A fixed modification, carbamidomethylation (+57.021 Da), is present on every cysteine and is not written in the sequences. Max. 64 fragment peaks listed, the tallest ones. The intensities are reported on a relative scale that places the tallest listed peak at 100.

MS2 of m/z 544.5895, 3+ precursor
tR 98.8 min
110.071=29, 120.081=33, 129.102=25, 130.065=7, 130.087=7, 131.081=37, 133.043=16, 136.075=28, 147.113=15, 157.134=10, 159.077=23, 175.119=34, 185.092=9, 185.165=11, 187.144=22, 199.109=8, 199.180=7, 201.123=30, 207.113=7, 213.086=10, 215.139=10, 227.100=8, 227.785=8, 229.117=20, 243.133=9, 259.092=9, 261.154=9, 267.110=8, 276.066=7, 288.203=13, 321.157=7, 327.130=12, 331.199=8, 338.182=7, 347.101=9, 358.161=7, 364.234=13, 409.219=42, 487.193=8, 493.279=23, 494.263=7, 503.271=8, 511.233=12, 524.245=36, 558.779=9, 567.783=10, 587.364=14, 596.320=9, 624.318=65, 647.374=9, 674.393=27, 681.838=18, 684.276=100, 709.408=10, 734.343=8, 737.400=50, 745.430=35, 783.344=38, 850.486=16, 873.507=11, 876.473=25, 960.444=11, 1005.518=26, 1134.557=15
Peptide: GEIDASVPEMEADLR
Confidence: 90%
Other possibilities: -
Precursor mass error: -2.6 ppm; Explained intensity: 8%; Bonds covered: 4 of 14; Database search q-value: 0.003; Source protein: AHNAK nucleoprotein (Ahnak, E9Q616); Location: 1909-1923; Precursor neutral mass: 1630.747 Da
Fragment matches:
175.119 → y1
288.203 → y2
734.343 → y6
960.444 → y8
159.077 → a2
Likely interfering peptide: LLHEMILVCDAYR/3 at m/z 544.95, with y2 338.182, b3 364.234, y3 409.219, b4 493.279, y4 524.245, b5 624.318, y5 684.276, b6 737.400, y6 783.344, b7 850.486

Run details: Sampled organism(s): Mus musculus. The proteins underwent trypsin digestion. Instrument and fragmentation method: Orbitrap Exploris 480, HCD.